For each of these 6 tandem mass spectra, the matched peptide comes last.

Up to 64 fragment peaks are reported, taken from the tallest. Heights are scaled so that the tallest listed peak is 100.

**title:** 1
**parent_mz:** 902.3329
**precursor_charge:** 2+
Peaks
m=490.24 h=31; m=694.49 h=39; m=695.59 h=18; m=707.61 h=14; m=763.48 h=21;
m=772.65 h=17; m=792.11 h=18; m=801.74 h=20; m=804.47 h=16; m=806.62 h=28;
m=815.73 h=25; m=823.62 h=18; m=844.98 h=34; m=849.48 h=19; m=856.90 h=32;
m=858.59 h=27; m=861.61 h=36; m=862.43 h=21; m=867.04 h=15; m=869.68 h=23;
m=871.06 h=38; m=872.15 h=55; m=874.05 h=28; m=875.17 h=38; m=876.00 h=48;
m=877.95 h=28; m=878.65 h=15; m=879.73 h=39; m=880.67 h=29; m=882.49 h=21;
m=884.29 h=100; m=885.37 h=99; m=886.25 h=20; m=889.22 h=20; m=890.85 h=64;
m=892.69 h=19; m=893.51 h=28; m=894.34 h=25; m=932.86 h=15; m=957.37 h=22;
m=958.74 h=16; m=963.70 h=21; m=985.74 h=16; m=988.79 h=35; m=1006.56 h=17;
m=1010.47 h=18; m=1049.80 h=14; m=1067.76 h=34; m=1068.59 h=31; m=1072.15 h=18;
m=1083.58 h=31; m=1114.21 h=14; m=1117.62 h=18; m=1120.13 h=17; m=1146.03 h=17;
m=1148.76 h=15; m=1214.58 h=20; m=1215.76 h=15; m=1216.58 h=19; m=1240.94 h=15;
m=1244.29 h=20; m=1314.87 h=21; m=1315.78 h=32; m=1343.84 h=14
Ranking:
* DSEEEM[Oxidation]DEEGFDAER: 0.90
Error: +4.9 ppm | Measured neutral mass: 1802.651 Da
What each peak is:
* 490.24 = y4
* 694.49 = y6
* 695.59 = y6 M+1
* 823.62 = y7
* 844.98 = y14++
* 893.51 = p-H2O++
* 1067.76 = y9
* 1214.58 = y10
* 1215.76 = y10 M+1
* 1343.84 = y11

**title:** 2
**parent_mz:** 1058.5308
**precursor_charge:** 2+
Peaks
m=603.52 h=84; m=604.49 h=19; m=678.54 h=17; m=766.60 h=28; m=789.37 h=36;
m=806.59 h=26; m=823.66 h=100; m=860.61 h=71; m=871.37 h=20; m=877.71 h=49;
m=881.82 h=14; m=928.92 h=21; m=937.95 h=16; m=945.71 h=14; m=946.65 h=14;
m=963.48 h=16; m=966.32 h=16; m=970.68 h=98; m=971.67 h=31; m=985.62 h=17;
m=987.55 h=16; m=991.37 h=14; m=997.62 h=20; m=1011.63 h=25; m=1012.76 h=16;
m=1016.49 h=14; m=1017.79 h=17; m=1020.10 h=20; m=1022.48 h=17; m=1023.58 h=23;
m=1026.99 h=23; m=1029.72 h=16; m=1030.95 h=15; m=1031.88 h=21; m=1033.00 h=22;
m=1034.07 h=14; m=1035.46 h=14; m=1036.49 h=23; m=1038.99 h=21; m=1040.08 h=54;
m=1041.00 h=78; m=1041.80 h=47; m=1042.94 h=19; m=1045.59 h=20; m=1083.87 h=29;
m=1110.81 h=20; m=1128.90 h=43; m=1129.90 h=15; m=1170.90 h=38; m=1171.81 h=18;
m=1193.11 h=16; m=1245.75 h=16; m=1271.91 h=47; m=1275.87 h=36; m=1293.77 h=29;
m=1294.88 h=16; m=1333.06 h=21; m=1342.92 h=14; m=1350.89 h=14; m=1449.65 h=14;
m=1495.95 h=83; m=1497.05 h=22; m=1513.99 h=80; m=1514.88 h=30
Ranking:
* SIESVEEATSLFGYPLM[Oxidation]VK: 0.90
Error: +1.2 ppm | Measured neutral mass: 2115.047 Da
What each peak is:
* 603.52 = y5
* 604.49 = y5 M+1
* 766.60 = y6
* 806.59 = y7-NH3
* 823.66 = y7
* 970.68 = y8
* 971.67 = y8 M+1
* 1083.87 = y9
* 1170.90 = y10
* 1171.81 = y10 M+1
* 1271.91 = y11
* 1293.77 = b12
* 1294.88 = b12 M+1
* 1342.92 = y12
* 1350.89 = b13
* 1513.99 = b14
* 1514.88 = b14 M+1

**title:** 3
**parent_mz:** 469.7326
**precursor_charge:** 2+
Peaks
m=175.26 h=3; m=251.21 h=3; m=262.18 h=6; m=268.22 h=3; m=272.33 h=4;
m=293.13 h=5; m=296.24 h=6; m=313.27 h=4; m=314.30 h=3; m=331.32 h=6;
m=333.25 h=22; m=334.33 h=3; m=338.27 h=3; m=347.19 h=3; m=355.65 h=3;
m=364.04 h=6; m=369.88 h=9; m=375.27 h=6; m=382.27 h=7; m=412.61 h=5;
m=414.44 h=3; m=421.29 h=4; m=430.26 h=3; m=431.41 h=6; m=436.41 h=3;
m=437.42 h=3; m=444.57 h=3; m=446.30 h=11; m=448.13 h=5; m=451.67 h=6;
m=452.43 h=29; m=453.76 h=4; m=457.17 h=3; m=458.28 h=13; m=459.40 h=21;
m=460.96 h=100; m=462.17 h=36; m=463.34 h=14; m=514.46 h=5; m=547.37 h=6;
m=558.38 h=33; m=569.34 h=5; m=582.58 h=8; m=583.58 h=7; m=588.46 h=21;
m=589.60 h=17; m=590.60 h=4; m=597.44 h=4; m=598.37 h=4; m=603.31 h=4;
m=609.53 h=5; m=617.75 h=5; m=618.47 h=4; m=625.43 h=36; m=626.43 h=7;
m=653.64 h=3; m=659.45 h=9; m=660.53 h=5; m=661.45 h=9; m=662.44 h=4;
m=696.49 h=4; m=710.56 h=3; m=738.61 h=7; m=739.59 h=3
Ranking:
* EAIYEASR: 0.99
Error: +0.1 ppm | Measured neutral mass: 937.451 Da
What each peak is:
* 175.26 = y1
* 262.18 = y2
* 296.24 = b3-H2O
* 333.25 = y3
* 369.88 = y6++
* 459.40 = b4-H2O
* 460.96 = p-H2O++
* 588.46 = b5-H2O
* 625.43 = y5
* 626.43 = y5 M+1
* 659.45 = b6-H2O
* 660.53 = b6-H2O M+1

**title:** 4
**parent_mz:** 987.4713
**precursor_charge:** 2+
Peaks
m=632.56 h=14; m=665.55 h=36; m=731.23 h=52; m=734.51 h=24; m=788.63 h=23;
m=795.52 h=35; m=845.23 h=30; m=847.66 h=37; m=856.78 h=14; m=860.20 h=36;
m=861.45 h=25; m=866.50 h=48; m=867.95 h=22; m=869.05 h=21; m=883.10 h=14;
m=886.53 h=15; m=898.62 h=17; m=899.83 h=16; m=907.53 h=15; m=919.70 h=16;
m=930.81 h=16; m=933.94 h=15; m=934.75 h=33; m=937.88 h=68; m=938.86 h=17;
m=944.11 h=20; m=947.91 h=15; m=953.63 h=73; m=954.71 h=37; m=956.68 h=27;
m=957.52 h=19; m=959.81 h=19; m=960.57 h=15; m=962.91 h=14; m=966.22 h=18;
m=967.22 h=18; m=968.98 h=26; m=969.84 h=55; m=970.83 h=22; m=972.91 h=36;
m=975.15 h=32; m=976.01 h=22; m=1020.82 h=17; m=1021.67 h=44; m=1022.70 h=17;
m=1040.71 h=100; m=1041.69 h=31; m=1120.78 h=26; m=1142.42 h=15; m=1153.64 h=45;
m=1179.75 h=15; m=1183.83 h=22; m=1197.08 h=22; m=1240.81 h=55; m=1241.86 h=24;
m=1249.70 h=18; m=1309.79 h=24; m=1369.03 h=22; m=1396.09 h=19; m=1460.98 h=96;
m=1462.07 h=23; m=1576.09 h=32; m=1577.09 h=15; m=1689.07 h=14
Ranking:
* YEAELQSLSSAYNELEK: 0.99
Error: +0.7 ppm | Measured neutral mass: 1972.928 Da
What each peak is:
* 632.56 = y5
* 734.51 = b6
* 795.52 = y6
* 866.50 = y7
* 934.75 = b8
* 953.63 = y8
* 954.71 = y8 M+1
* 1021.67 = b9
* 1022.70 = b9 M+1
* 1040.71 = y9
* 1041.69 = y9 M+1
* 1153.64 = y10
* 1179.75 = b11
* 1240.81 = y11
* 1241.86 = y11 M+1

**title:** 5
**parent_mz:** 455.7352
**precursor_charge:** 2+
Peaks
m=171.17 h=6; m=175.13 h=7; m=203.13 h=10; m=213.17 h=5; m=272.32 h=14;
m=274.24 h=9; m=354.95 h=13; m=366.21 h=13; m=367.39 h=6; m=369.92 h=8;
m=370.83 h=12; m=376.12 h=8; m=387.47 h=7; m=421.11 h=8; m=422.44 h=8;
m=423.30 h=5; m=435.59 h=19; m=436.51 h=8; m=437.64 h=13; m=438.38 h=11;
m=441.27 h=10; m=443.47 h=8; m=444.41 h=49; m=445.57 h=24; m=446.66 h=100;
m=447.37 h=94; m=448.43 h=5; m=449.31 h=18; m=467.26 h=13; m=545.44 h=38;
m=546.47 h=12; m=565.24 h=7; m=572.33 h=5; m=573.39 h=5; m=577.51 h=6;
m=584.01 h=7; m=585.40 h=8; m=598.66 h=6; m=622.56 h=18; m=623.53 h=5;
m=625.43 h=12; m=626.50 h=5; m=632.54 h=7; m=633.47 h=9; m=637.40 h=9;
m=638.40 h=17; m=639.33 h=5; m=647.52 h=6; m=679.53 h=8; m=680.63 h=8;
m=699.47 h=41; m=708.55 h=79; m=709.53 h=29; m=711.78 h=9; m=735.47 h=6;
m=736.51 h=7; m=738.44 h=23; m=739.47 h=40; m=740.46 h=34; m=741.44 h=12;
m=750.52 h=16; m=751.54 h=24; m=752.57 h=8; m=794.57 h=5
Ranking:
* SDYTGIVR: 0.99
Error: +0.3 ppm | Measured neutral mass: 909.456 Da
What each peak is:
* 203.13 = b2
* 274.24 = y2
* 354.95 = y6++
* 366.21 = b3
* 387.47 = y3
* 444.41 = y4
* 446.66 = p-H2O++
* 449.31 = b4-H2O
* 467.26 = b4
* 545.44 = y5
* 546.47 = y5 M+1
* 637.40 = b6
* 708.55 = y6
* 709.53 = y6 M+1
* 736.51 = b7

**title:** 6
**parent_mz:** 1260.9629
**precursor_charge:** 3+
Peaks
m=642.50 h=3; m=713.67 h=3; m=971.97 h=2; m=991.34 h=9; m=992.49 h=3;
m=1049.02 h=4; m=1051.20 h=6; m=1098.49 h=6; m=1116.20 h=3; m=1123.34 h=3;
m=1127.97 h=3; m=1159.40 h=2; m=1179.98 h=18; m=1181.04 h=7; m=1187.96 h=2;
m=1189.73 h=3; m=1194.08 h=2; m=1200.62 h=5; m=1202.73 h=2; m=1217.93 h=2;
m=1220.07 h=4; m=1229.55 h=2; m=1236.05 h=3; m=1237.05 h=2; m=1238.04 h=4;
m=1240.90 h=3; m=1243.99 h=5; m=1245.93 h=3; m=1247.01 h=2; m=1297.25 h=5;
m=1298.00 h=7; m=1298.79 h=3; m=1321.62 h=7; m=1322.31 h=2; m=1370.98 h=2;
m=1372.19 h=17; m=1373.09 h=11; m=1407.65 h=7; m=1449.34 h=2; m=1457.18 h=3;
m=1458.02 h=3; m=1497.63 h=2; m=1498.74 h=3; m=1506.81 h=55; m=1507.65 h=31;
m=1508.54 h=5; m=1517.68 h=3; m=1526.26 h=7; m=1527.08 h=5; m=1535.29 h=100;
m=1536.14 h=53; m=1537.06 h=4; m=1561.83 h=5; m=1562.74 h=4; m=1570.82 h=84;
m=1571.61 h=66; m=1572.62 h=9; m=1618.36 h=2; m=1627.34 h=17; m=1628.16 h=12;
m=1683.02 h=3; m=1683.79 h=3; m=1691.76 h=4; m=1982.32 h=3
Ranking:
* IASEQIAGPTATLGIYVDSGSIHEDASNSGATHLLER: 0.90
Error: +1.8 ppm | Measured neutral mass: 3779.867 Da
What each peak is:
* 642.50 = b6
* 991.34 = y19++
* 1179.98 = y22++
* 1236.05 = y23++
* 1683.02 = b34++

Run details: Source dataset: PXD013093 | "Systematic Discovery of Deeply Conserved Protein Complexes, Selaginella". Taxon: Selaginella moellendorffii. Protein digestion was performed with trypsin. Data were collected on Orbitrap Fusion Lumos. Low-resolution MS/MS; allow 0.5 m/z on fragment masses.